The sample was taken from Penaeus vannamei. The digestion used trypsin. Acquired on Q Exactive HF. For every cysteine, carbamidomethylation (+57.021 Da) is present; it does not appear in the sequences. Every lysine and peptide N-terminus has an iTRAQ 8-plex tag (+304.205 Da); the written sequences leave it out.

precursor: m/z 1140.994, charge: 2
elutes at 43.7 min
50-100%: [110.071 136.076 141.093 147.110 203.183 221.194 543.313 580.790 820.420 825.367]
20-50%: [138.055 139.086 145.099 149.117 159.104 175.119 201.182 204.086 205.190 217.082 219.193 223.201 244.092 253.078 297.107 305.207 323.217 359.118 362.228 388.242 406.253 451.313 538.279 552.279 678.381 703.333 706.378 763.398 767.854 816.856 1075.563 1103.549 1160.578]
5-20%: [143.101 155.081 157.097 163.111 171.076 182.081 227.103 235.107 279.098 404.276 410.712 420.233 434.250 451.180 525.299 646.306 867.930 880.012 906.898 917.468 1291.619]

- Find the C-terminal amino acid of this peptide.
  Tyrosine [Y].

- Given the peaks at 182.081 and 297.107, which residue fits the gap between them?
  A gap of 115.026 fits aspartate (D), residue mass 115.027.

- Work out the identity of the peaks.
  182.081 [y1] | 297.107 [y2] | 406.253 [b1] | 543.313 [b2] | 706.378 [b3] | 763.398 [b4] | 820.420 [b5] | 917.468 [b6] | 1103.549 [b7] | 1160.578 [b8] | 580.790 [b8²⁺] | 1291.619 [b9] | 646.306 [b9²⁺] | 703.333 [b10²⁺] | 767.854 [b11²⁺] | 825.367 [b12²⁺] | 906.898 [b13²⁺] | 279.098 [y2-H2O] | 451.180 [y4-H2O] | 525.299 [b2-H2O] | 816.856 [b12-NH3²⁺] | 678.381 [a3] | 1075.563 [a7] | 155.081 [int GP] | 217.082 [int TD] | 235.107 [int YA] | 244.092 [int NE] | 359.118 [int NED] | 110.071 [immonium H] | 136.076 [immonium Y]

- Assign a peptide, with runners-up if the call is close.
  THYGGPWGMNEDYATDY, probability 99%

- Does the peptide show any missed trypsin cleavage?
  No missed sites.

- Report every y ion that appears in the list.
  y1 and y2.

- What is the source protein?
  lysozyme (C7M84_005192, Q20AT0), residues 106 to 122.

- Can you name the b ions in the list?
  b1, b2, b3, b4, b5, b6, b7, b8, b9, b10, b11, b12 and b13.